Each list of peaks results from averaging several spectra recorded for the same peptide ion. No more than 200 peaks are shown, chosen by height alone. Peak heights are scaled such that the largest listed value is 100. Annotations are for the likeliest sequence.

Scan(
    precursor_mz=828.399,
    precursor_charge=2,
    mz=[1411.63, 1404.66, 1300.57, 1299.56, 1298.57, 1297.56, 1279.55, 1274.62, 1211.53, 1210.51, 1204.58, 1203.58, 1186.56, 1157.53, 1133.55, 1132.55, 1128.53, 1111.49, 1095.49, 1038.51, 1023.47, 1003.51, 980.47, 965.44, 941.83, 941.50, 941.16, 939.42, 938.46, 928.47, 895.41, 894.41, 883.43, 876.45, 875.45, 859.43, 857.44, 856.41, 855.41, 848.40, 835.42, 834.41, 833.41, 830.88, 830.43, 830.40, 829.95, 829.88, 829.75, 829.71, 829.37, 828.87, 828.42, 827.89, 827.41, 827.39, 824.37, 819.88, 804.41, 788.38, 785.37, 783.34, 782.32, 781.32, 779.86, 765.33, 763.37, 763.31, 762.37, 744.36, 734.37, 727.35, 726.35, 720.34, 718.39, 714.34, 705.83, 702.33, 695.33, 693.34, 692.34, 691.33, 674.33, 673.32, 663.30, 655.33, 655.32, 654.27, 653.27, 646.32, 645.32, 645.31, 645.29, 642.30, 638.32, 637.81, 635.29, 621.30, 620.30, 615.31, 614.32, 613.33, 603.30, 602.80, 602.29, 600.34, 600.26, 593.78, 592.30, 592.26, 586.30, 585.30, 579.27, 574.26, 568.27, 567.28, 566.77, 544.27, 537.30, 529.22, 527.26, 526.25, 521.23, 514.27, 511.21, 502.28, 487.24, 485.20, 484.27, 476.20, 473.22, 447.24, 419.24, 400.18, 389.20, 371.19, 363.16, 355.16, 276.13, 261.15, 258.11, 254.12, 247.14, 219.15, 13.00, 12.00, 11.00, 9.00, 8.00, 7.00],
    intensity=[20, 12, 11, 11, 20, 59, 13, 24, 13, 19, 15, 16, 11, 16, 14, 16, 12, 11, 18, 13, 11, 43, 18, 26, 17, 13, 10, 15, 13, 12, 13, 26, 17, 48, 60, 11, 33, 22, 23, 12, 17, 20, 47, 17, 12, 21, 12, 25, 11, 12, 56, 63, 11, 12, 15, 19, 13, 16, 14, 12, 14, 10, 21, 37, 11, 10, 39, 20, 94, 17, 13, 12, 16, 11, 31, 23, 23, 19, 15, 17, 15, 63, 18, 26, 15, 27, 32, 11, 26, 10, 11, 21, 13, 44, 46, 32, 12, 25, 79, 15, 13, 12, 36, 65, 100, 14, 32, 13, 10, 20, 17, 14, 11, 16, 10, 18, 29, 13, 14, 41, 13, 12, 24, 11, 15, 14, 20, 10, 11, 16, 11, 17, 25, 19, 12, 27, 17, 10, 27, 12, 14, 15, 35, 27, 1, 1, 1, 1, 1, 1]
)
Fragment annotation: 653.27 = y6, 781.32 = y7 +Q, 894.41 = y8 +L, 965.44 = y9 +A, 276.13 = b2 +FQ, 363.16 = b3 +S, 521.23 = b5 +SA, 620.30 = b6 +V, 691.33 = b7 +A, 762.37 = b8 +A, 875.45 = b9 +L, 1003.51 = b10 +Q, 1132.55 = b11 +E, 1203.58 = b12 +A, 1274.62 = b13 +A, 763.31 = y7-18, 602.29 = b6-18, 673.32 = b7-18, 744.36 = b8-18, 857.44 = b9-18, 1186.56 = b12-17, 592.30 = a6, 734.37 = a8, 819.88 = prec-17(2+), 371.19 = int LQE, 400.18 = int QEAA, 603.30 = b6-18 M+1, 621.30 = b6 M+1, 654.27 = y6 M+1, 674.33 = b7-18 M+1, 692.34 = b7 M+1, 763.37 = b8 M+1, 782.32 = y7 M+1, 783.34 = y7 M+2, 876.45 = b9 M+1, 895.41 = y8 M+1, 1133.55 = b11 M+1, 1204.58 = b12 M+1
Rank 1: FQSSAVAALQEAAEAY (0.99)
Cleavages seen: 11 of 15

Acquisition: The analysed material came from Zea mays. Fragmentation = CID.